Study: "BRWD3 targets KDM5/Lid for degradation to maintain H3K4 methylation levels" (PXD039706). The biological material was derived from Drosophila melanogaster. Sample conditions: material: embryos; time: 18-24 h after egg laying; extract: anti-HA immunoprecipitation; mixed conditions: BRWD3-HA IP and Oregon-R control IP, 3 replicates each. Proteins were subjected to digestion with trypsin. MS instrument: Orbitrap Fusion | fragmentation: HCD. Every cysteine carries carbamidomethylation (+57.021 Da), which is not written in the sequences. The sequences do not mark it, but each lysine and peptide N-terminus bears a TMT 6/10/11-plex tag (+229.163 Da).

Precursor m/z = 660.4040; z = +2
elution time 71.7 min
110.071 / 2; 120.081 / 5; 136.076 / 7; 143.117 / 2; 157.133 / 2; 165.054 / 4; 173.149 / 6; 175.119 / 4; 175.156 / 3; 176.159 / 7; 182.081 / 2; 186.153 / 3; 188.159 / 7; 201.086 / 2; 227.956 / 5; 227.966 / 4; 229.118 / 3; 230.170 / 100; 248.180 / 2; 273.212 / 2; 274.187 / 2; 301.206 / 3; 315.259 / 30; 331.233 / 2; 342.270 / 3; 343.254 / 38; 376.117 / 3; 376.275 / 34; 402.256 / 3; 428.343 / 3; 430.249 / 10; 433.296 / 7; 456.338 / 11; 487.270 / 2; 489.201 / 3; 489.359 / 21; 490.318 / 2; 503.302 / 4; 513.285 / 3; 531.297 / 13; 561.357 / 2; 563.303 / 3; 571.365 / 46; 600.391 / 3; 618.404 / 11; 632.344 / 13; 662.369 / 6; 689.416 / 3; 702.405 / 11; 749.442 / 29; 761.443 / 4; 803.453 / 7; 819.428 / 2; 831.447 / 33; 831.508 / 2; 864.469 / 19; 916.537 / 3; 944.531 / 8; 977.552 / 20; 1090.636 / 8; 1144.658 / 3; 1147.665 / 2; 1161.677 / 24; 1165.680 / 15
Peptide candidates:
- IIDMEIK, probability 99%
Mods: only the fixed ones; Molecular formula: C54[13C]8H108N10[15N]2O16S; Monoisotopic mass: 1318.7936 Da; Error: -0.1 ppm; Explained intensity: 67%; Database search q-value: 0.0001; Source protein: Rac GTPase-activating protein 1 (tum, Q9N9Z9); Protein positions: 76-82; Residues the ladder does not order: none
Peak labels:
int. ID 229.118
intact tag 230.170
a1 315.259
b1 343.254
int. DME 376.117
y1 376.275
a2 428.343
b2 456.338
int. IDME 489.201
y2 489.359
b3 571.365
y3-H2O 600.391
y3 618.404
b4 702.405
y4 749.442
a5 803.453
b5 831.447
y5 864.469
a6 916.537
b6 944.531
y6 977.552